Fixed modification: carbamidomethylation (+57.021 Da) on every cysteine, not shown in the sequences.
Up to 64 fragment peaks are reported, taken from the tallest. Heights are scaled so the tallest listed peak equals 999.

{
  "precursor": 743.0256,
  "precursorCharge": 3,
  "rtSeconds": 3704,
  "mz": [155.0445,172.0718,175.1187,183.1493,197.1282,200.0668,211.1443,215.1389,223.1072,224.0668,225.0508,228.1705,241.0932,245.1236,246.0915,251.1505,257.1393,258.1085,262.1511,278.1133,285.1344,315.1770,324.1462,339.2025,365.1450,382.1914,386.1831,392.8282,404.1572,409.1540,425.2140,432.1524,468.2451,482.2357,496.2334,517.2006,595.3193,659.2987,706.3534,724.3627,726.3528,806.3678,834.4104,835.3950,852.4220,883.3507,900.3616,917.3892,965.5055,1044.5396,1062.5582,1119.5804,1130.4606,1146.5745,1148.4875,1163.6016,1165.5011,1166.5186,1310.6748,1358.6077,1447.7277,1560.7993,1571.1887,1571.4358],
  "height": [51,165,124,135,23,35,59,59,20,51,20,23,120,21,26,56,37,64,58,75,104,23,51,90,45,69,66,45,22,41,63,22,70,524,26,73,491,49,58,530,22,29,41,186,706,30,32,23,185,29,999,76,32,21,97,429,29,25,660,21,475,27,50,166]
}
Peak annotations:
175.1187: y1
262.1511: y2
425.2140: y3
482.2357: y4
595.3193: y5
724.3627: y6
852.4220: y7
965.5055: y8
1062.5582: y9
1163.6016: y10
1310.6748: y11
1447.7277: y12
172.0718: b2
917.3892: b8
1165.5011: b10
245.1236: y2-NH3
706.3534: y6-H2O
834.4104: y7-H2O
835.3950: y7-NH3
1044.5396: y9-H2O
1146.5745: y10-NH3
155.0445: b2-NH3
241.0932: b3-H2O
404.1572: b4-H2O
900.3616: b8-NH3
1148.4875: b10-NH3
1358.6077: b12-NH3
183.1493: int PL-CO
211.1443: int PL
246.0915: int NM
251.1505: int IH
257.1393: int HF-CO
258.1085: int QE
278.1133: int YN
285.1344: int HF
339.2025: int PLQ
365.1450: int SYN
382.1914: int MIH
386.1831: int HFT
409.1540: int YNM
468.2451: int PLQE
496.2334: int NMIH
Match: NGSYNMIHFTPLQELGYSR, 99%
Molecular formula: C99H147N27O30S
Precursor error: +1.0 ppm
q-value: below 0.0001
Protein's organism: Schistosoma mansoni
Neutral mass: 2226.055 Da
Stretches of unproven order: N1-G2, S3-I7

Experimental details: The sample comes from Schistosoma mansoni. The sample: material: esophageal fragment; time: adult, 45 days after mouse infection. Protein cleavage by trypsin.